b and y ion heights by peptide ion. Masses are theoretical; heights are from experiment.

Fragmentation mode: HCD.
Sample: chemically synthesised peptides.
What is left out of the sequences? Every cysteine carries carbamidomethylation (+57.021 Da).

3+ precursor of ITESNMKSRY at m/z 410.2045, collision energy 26
182.081	1	y1
215.139	4	b2
399.700	3	y6++
425.214	3	y3
443.216	12	y7++
507.737	28	y8++
553.309	4	y4
558.261	100	y9++
684.350	2	y5
798.393	3	y6
885.425	6	y7

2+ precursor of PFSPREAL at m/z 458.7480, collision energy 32
132.102	3	y1
245.128	16	b2
293.171	1	y5++
332.160	5	b3
357.682	1	b6++
393.201	1	b7++
488.283	3	y4
585.336	31	y5
672.367	100	y6
714.357	1	b6
785.394	2	b7
819.436	93	y7

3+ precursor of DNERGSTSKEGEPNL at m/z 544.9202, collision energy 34
132.102	93	y1
230.077	16	b2
246.145	13	y2
343.198	33	y3
488.228	5	b9++
515.221	14	b4
552.749	35	b10++
572.242	20	b5
581.260	22	b11++
645.781	100	b12++
659.274	30	b6
694.308	33	b13++
702.342	4	y13++
751.329	52	b14++
760.322	41	b7
847.354	59	b8
975.449	21	b9
1104.492	8	b10
1290.556	7	b12

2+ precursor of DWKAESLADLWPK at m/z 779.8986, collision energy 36
147.113	20	y1
244.166	100	y2
302.114	11	b2
430.245	18	y3
501.246	15	b4
543.329	10	y4
629.346	9	y11++
630.288	6	b5
658.356	5	y5
717.320	2	b6
729.393	5	y6
842.477	4	y7
901.441	4	b8
929.509	7	y8
1016.468	6	b9
1058.552	8	y9
1129.589	17	y10
1257.684	3	y11

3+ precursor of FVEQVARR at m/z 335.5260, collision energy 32
175.119	89	y1
201.632	3	y3++
247.144	4	b2
251.166	8	y4++
315.196	36	y5++
379.717	100	y6++
402.257	22	y3
429.251	83	y7++
501.326	14	y4
629.384	8	y5
758.427	7	y6

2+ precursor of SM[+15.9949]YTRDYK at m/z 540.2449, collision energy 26
147.113	15	y1
235.075	12	b2
310.176	100	y2
423.211	3	y6++
496.729	5	y7++
581.304	3	y4
682.352	8	y5
770.314	85	b6
845.415	33	y6
933.377	13	b7

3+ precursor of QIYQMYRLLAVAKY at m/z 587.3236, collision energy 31
182.081	100	y1
242.150	15	b2
310.176	36	y2
381.213	22	y3
467.298	8	y8++
480.282	6	y4
492.242	2	b7++
548.829	14	y9++
551.319	21	y5
605.326	5	b9++
614.350	33	y10++
664.403	4	y6
678.379	24	y11++
759.911	45	y12++
777.487	3	y7
789.945	4	b13++
816.453	4	y13++
1209.645	15	b9

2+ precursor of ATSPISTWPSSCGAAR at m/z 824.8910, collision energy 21
175.119	2	y1
246.156	2	y2
357.177	2	b4
374.215	2	y4
470.261	9	b5
534.245	2	y5
557.293	5	b6
621.277	2	y6
658.341	11	b7
695.333	71	y13++
708.309	4	y7
738.849	32	y14++
805.362	100	y8
844.420	22	b8
991.441	33	y9
1092.489	14	y10
1179.521	22	y11
1292.605	2	y12
1389.658	3	y13

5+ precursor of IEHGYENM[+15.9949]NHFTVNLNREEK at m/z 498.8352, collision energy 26
147.113	36	y1
190.600	7	b3++
243.134	11	b2
276.155	46	y2
365.164	18	b6++
380.193	14	b3
394.717	14	y6++
414.505	4	b10+++
422.185	11	b7++
437.214	14	b4
451.738	36	y7++
462.909	14	y11+++
497.210	7	b12+++
500.923	21	y12+++
501.272	43	y8++
549.935	46	y13+++
551.796	50	y9++
587.949	100	y14+++
600.278	32	b5
621.254	7	b10++
630.964	39	y15+++
675.342	14	y5
685.318	14	y16+++
693.860	21	y11++
694.788	7	b11++
704.325	54	y17+++
729.320	25	b6
739.004	14	b18+++
745.312	29	b12++
750.881	18	y12++
788.426	11	y6
794.846	11	b13++
843.363	7	b7
851.868	11	b14++
881.420	11	y14++
902.469	11	y7
945.942	4	y15++

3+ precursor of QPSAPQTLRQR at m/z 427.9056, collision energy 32
175.119	7	y1
226.119	4	b2
303.178	2	y2
337.209	3	y5++
401.238	5	y6++
449.764	100	y7++
485.283	13	y8++
528.799	74	y9++
554.299	3	b10++
577.325	6	y10++
673.410	1	y5

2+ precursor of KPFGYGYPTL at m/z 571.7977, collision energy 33
132.102	13	y1
226.155	6	b2
233.150	12	y2
330.202	33	y3
373.223	4	b3
430.245	2	b4
455.727	3	b8++
593.308	7	b5
650.330	19	b6
813.393	100	b7
1011.493	9	b9

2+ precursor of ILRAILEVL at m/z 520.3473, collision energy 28
132.102	18	y1
231.170	16	y2
340.745	2	b6++
383.277	1	b3
405.266	9	b7++
454.800	2	b8++
567.398	9	b5
680.482	14	b6
809.524	100	b7
813.519	2	y7
908.593	37	b8

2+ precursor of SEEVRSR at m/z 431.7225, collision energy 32
175.119	58	y1
217.082	100	b2
259.164	100	y4++
262.151	28	y2
323.685	54	y5++
346.124	26	b3
388.206	10	y6++
418.252	10	y3
517.320	9	y4
601.294	9	b5
646.363	14	y5